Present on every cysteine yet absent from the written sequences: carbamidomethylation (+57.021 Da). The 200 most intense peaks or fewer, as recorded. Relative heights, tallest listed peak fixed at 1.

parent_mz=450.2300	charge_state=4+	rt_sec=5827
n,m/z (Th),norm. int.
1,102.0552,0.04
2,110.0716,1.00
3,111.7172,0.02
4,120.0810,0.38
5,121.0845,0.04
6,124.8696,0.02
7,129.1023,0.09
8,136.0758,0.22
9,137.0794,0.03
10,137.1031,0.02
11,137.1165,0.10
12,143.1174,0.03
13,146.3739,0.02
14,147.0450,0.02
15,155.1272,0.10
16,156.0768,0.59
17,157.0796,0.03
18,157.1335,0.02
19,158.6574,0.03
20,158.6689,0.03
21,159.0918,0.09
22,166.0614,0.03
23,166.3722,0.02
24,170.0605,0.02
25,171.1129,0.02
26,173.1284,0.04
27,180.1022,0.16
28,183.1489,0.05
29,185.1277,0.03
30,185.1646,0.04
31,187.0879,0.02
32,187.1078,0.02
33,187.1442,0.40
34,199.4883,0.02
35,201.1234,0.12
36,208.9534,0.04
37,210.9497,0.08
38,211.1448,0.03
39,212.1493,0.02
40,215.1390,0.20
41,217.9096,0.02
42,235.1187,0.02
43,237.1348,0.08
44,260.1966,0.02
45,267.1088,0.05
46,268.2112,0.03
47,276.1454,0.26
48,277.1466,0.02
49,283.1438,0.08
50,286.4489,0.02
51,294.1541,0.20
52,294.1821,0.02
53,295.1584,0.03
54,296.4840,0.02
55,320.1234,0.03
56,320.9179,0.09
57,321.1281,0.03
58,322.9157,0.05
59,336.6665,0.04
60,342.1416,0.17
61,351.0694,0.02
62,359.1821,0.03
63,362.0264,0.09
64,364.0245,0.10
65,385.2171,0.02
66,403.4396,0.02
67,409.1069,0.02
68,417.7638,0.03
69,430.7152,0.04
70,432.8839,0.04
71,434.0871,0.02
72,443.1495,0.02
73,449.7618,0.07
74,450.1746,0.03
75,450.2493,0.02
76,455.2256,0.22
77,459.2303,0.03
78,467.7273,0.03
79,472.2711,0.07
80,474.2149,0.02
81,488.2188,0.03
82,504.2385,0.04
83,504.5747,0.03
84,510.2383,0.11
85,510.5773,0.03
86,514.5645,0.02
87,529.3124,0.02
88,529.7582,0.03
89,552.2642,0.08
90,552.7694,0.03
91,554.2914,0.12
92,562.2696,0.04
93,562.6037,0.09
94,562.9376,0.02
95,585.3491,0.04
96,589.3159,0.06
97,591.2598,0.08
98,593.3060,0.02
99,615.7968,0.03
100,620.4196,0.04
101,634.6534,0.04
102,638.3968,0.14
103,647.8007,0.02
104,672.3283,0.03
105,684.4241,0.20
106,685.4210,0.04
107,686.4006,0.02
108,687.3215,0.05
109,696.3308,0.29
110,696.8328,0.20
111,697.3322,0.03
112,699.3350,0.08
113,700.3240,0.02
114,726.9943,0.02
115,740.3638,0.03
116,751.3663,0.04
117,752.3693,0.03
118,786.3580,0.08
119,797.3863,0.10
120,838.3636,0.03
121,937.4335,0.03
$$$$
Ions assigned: [(156.08, "y1 +H"), (342.14, "y3 +GE"), (455.23, "y4 +L"), (554.29, "y5 +V"), (740.36, "y6 +W"), (797.39, "y7 +G"), (467.73, "y8^2 +H"), (591.26, "y10^2 +SC"), (647.80, "y11^2 +L"), (696.33, "y12^2 +P"), (510.24, "y13^3 +H"), (562.27, "y15^3 +GV"), (171.11, "b2 +LG"), (529.76, "b10^2"), (672.33, "b12^2 +WV"), (267.11, "y2-H2O"), (687.32, "y12-H2O^2"), (686.40, "b7-H2O"), (143.12, "a2"), (294.15, "int(GVH)"), (102.06, "imm E"), (110.07, "imm H"), (159.09, "imm W"), (157.08, "y1 isotope"), (295.16, "int(GVH) isotope"), (510.58, "y13^3 isotope"), (696.83, "y12^2 isotope"), (697.33, "y12^2 2nd isotope")]
Assignment: LGVHPLSCHGWVLGEH, 0.90
PTMs: only the fixed ones; Molecular formula: C81H120N24O21S; Explained intensity: 41%; Taxon: Homo sapiens

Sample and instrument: The biological source of the sample is Homo sapiens. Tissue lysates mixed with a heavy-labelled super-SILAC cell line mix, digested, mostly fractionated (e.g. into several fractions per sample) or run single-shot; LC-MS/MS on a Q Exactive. Fragmented using HCD.